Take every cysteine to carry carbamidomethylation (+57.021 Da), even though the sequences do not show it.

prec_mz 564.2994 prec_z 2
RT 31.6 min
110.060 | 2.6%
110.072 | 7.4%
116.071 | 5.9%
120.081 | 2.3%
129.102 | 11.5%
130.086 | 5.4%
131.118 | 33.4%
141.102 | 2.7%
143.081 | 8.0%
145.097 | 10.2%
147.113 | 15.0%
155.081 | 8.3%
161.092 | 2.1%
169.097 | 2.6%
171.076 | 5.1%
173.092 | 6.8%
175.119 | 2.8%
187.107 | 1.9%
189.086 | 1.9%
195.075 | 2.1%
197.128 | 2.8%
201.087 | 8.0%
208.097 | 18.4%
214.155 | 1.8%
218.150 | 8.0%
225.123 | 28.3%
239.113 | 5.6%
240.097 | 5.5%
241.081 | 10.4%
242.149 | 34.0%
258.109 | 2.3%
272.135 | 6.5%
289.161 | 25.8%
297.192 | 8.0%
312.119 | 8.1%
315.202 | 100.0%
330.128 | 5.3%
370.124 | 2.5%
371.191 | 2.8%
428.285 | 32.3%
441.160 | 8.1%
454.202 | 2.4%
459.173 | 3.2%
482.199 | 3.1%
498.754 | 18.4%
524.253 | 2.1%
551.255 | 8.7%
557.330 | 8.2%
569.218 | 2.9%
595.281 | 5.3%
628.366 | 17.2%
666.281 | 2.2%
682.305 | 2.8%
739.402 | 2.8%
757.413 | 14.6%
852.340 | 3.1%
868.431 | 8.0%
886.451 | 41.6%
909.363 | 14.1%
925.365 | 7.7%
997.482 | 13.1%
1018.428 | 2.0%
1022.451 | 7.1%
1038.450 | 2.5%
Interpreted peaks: y1 +K = 147.113, y2 +A = 218.150, y3 +P = 315.202, y4 +L = 428.285, y5 +E = 557.330, y6 +A = 628.366, y7 +E = 757.413, y8 +E = 886.451, b2 +LQ = 242.149, b3 +E = 371.191, y1-H2O = 129.102, y1-NH3 = 130.086, y3-H2O = 297.192, y7-H2O = 739.402, y8-H2O = 868.431, y9-NH3 = 997.482, y9-H2O^2 = 498.754, b2-NH3 = 225.123, b6-H2O = 682.305, a2 = 214.155, int PA-CO = 141.102, int PA = 169.097, int EA-CO = 173.092, int EA = 201.087, int QE-H2O = 240.097, int QE = 258.109, int EEA-H2O = 312.119, int EEA = 330.128, int EEAE = 459.173
Peptide: LQEEAELPAK
Confidence: almost certain
Mods: none
Formula: C49H82N12O18
Calculated monoisotopic mass: 1126.5870 Da
Explained intensity: 64%
Bond coverage: 8 of 9
Source protein: Outer kinetochore KNL1 complex subunit ZWINT (ZWINT, O95229)
Residues: 28-37
Species: Homo sapiens
Neutral mass: 1126.584 Da

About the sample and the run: organism=Homo sapiens. Tandem mass spectra were obtained by HCD.